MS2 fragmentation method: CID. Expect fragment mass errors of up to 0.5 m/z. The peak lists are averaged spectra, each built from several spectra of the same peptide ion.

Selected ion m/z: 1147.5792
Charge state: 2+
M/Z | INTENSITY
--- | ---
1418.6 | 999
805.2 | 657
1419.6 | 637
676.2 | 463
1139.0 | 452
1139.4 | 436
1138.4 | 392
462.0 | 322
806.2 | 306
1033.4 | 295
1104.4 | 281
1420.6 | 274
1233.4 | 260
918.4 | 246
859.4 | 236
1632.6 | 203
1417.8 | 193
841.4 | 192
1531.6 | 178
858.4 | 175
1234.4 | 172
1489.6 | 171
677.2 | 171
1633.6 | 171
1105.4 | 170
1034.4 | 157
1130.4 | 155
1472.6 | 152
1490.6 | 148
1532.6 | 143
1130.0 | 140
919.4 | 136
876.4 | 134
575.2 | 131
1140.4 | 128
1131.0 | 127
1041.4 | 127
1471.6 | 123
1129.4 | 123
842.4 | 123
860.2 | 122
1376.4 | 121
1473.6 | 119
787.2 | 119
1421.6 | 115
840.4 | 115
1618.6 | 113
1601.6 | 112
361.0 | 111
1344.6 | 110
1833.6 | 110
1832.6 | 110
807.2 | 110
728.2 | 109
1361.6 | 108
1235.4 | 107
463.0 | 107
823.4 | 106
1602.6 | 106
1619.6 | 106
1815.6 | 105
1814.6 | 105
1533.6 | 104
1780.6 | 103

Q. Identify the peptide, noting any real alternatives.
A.
* VLTNSFTIGQEADIETLTGER [0.99]

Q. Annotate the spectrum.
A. 361.0 (y3), 462.0 (y4), 575.2 (y5), 676.2 (y6), 805.2 (y7), 918.4 (y8), 1033.4 (y9), 1104.4 (y10), 1233.4 (y11), 1361.6 (y12), 1418.6 (y13), 1531.6 (y14), 1632.6 (y15), 1041.4 (y19 2+), 876.4 (b8), 1376.4 (b13), 1489.6 (b14), 1618.6 (b15), 787.2 (y7-H2O), 858.4 (b8-H2O), 859.4 (b8-NH3), 1471.6 (b14-H2O), 1472.6 (b14-NH3), 1601.6 (b15-NH3), 1138.4 (p-H2O 2+), 1139.4 (p-NH3 2+), 463.0 (y4 13C), 677.2 (y6 13C), 806.2 (y7 13C), 919.4 (y8 13C), 1034.4 (y9 13C), 1105.4 (y10 13C), 1234.4 (y11 13C), 1419.6 (y13 13C), 1473.6 (b14-NH3 13C), 1490.6 (b14 13C), 1532.6 (y14 13C), 1602.6 (b15-NH3 13C), 1619.6 (b15 13C), 1633.6 (y15 13C)

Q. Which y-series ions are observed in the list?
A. y3, y4, y5, y6, y7, y8, y9, y10, y11, y12, y13, y14, y15 and y19.

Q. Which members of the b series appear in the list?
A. b8, b13, b14 and b15.

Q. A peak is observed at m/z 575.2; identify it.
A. The signal at m/z 575.2 is annotated y5: the last 5 residues (LTGER), charge 1+.

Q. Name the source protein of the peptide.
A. Fatty acid binding protein 1-B.1 (fabp1b.1, Q4VBT1), residues 58 to 78.